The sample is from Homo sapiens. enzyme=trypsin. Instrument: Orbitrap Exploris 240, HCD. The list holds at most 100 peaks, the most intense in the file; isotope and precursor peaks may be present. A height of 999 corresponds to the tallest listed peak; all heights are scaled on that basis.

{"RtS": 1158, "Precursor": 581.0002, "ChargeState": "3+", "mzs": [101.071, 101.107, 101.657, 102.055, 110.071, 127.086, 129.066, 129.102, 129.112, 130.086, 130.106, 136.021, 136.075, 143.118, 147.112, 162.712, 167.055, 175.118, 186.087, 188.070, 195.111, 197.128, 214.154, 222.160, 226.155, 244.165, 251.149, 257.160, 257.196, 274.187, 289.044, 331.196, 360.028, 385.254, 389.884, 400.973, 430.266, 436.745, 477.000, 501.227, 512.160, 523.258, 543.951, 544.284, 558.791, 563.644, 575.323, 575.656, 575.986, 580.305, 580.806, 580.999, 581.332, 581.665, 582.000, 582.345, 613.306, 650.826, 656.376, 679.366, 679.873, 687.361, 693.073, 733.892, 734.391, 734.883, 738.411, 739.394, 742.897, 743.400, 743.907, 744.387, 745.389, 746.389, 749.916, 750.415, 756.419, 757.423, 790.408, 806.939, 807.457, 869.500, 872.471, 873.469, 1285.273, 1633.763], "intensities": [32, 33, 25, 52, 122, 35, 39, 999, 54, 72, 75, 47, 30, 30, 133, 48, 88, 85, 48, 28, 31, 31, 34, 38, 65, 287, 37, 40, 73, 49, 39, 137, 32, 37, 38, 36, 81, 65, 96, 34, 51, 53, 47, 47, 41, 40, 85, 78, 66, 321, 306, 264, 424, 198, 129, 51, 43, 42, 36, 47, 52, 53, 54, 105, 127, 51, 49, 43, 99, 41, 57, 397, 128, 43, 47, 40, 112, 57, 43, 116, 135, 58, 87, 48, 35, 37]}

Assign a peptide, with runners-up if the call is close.
KKQIEELKGQEVSPK
Conf.: almost certain

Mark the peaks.
m/z 147.112: y1
m/z 244.165: y2
m/z 331.196: y3
m/z 430.266: y4
m/z 687.361: y6
m/z 744.387: y7
m/z 872.471: y8
m/z 436.745: y8²⁺
m/z 742.897: y13²⁺
m/z 806.939: y14²⁺
m/z 257.196: b2
m/z 129.102: b2²⁺
m/z 385.254: b3
m/z 756.419: b6
m/z 869.500: b7
m/z 656.376: b11²⁺
m/z 130.086: y1-NH3
m/z 226.155: y2-H2O
m/z 733.892: y13-H2O²⁺
m/z 734.391: y13-NH3²⁺
m/z 738.411: b6-H2O
m/z 739.394: b6-NH3
m/z 101.107: a1
m/z 575.323: prec-NH3³⁺
m/z 580.999: prec³⁺
m/z 186.087: int. GQ
m/z 257.160: int. KQ
m/z 101.071: imm(Q)
m/z 102.055: imm(E)
m/z 575.656: prec-NH3³⁺ isotope
m/z 575.986: prec-NH3³⁺ 2nd isotope
m/z 581.332: prec³⁺ isotope
m/z 581.665: prec³⁺ 2nd isotope
m/z 582.000: prec³⁺ 3rd isotope
m/z 743.400: y13²⁺ isotope
m/z 743.907: y13²⁺ 2nd isotope
m/z 745.389: y7 isotope
m/z 746.389: y7 2nd isotope
m/z 757.423: b6 isotope
m/z 873.469: y8 isotope

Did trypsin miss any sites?
Missed sites: 3, after K1, K2 and K8.

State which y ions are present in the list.
y1, y2, y3, y4, y6, y7, y8, y13 and y14.

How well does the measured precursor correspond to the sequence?
We calculate m/z 581.0000, so the error is +0.4 ppm.